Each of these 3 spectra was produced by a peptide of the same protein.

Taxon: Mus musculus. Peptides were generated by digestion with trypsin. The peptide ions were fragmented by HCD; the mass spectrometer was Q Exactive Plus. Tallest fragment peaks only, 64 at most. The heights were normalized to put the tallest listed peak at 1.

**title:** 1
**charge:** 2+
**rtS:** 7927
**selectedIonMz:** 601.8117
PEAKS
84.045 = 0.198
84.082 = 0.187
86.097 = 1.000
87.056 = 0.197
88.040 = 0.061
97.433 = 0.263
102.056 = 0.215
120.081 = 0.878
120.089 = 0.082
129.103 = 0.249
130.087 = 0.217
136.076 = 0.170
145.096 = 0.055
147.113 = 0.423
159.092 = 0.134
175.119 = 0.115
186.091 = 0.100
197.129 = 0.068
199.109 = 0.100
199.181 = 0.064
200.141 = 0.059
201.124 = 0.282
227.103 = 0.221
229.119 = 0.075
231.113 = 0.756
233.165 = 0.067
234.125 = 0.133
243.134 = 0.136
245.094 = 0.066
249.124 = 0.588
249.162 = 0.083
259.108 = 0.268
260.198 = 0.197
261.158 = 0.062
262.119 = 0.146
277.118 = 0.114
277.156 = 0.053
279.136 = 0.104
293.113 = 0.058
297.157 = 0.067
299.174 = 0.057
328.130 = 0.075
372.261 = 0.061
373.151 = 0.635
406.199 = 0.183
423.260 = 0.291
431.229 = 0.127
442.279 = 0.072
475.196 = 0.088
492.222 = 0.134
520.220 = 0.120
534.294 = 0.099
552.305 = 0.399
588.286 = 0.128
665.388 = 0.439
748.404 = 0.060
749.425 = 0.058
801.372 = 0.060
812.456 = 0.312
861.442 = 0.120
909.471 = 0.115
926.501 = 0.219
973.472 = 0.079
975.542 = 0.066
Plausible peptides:
#1 EFNFLEYLK (prob. 0.99)
Annotated peaks:
84.045 imm(E-H2O)
84.082 imm(K-NH3)
86.097 imm(L/I)
87.056 imm(N)
102.056 a1
120.081 imm(F)
129.103 y1-H2O
130.087 y1-NH3
136.076 imm(Y)
147.113 y1
233.165 internal FL-CO
234.125 internal FN-CO
243.134 internal LE
249.124 a2
249.162 internal YL-CO
259.108 b2-H2O
260.198 y2
261.158 internal FL
262.119 internal FN
277.118 b2
277.156 internal YL
293.113 internal EY
373.151 b3-H2O
406.199 internal LEY
423.260 y3
520.220 b4-H2O
534.294 y4-H2O
552.305 y4
665.388 y5
812.456 y6
909.471 y7-NH3
926.501 y7

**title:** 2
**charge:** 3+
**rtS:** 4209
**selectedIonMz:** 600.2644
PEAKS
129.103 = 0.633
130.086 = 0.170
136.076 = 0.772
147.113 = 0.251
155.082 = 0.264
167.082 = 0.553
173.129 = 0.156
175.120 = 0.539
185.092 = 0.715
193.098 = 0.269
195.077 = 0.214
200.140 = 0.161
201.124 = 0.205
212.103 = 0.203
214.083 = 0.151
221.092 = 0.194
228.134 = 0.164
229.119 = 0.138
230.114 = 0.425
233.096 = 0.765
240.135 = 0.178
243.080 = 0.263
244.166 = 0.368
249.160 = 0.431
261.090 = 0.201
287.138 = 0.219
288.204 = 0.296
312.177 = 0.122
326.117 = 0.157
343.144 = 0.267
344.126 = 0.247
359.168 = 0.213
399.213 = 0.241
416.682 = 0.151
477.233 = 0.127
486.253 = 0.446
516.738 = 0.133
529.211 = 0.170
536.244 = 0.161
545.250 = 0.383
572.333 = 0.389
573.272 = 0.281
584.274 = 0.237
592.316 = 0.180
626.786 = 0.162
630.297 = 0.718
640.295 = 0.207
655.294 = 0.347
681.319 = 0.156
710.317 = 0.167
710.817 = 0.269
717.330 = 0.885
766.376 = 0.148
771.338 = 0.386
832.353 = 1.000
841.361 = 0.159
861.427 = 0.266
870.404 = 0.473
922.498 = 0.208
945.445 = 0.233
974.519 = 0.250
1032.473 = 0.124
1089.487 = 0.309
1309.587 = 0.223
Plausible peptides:
#1 EMTQGYGSLDSGSSSHR (prob. 0.99)
Annotated peaks:
136.076 imm(Y)
173.129 internal SL-CO
175.120 y1
193.098 internal GY-CO
201.124 internal SL
212.103 internal TQ-H2O
221.092 internal GY
229.119 internal LD
230.114 internal TQ
233.096 a2
243.080 b2-H2O
261.090 b2
287.138 y5 2+
312.177 y2
344.126 b3-H2O
359.168 y7 2+
399.213 y3
416.682 y8 2+
516.738 y10 2+
529.211 b5-H2O
536.244 y11-H2O 2+
545.250 y11 2+
573.272 y5
626.786 y12 2+
630.297 y6
655.294 y13 2+
710.317 y14-H2O 2+
710.817 y14-NH3 2+
717.330 y7
832.353 y8
945.445 y9
1032.473 y10
1089.487 y11
1309.587 y13
Likely interfering peptide: GSSVVMYSNEK (2+, m/z 600.78): y1 147.113, y4 477.233, y5 640.295, y6 771.338, y7 870.404

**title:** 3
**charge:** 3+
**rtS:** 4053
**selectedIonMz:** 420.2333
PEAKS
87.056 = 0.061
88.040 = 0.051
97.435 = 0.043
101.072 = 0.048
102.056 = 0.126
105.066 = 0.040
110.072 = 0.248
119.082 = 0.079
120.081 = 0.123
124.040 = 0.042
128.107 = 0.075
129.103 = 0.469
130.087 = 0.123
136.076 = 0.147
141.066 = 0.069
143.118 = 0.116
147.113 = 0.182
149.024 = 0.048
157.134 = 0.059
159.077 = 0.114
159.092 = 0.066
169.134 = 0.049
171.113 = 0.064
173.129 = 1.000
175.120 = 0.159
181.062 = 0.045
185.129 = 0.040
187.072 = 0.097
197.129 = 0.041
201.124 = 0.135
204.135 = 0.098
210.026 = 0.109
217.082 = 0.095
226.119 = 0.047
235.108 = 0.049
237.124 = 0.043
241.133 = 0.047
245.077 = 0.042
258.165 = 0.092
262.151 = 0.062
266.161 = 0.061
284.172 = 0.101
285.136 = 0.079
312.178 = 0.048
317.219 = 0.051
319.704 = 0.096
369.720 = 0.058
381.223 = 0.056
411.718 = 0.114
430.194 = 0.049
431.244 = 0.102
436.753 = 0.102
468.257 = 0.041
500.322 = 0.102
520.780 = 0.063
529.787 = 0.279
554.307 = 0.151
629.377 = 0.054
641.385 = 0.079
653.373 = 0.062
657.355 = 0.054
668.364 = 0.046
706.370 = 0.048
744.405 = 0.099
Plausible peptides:
#1 SIGEKDVVFHK (prob. 0.99)
Annotated peaks:
88.040 imm(D)
102.056 imm(E)
110.072 imm(H)
120.081 imm(F)
129.103 y1-H2O
130.087 y1-NH3
147.113 y1
173.129 a2
201.124 b2
266.161 y2-H2O
284.172 y2
430.194 internal GEKD
431.244 y3
436.753 y7 2+
520.780 y9-H2O 2+
529.787 y9 2+
629.377 y5
744.405 y6

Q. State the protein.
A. Protein timeless homolog (Timeless, Q9R1X4).

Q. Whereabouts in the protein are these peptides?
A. SIGEKDVVFHK (289-299), EFNFLEYLK (682-690), EMTQGYGSLDSGSSSHR (796-812).

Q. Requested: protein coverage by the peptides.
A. Out of 1197 residues, 37; that is 3%.